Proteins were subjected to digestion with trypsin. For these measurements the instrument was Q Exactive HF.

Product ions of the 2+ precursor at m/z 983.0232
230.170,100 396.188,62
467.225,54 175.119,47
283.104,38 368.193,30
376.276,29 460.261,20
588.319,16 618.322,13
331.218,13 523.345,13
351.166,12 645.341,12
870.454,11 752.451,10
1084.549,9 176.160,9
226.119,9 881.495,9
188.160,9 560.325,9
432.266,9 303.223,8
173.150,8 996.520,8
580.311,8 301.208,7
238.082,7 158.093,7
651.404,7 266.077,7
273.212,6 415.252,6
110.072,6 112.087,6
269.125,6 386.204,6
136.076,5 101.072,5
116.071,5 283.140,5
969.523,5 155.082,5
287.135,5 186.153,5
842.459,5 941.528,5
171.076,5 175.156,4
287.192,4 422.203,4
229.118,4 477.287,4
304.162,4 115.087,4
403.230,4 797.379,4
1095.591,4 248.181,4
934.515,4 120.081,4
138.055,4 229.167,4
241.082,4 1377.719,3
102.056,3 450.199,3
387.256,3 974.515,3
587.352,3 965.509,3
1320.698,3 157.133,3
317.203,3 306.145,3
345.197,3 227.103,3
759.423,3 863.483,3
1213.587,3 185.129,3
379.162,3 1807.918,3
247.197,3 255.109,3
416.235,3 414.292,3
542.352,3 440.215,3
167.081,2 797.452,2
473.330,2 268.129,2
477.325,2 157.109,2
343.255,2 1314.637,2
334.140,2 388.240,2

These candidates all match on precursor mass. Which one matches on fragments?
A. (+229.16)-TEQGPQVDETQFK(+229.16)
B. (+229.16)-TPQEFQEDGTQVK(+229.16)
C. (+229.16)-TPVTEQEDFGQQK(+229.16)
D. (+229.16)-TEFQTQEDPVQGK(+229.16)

(+229.16)-TEQGPQVDETQFK(+229.16), choice A. Matches (b and y ions) = 18 for A, 2 for B, 2 for C and 3 for D.

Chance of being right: 99%
Ion assignments: 101.072 = imm(Q); 102.056 = imm(E); 120.081 = imm(F); 230.170 = whole tag; 283.140 = internal QGP; 303.223 = a_1; 331.218 = b_1; 376.276 = y_1; 432.266 = a_2; 440.215 = internal PQVD; 460.261 = b_2; 523.345 = y_2; 560.325 = a_3; 588.319 = b_3; 645.341 = b_4; 651.404 = y_3; 752.451 = y_4; 842.459 = a_6; 863.483 = y_5-H2O; 870.454 = b_6; 881.495 = y_5; 941.528 = a_7; 969.523 = b_7; 974.515 = parent-NH3++; 996.520 = y_6; 1084.549 = b_8; 1095.591 = y_7; 1213.587 = b_9; 1314.637 = b_10; 1320.698 = y_9; 1377.719 = y_10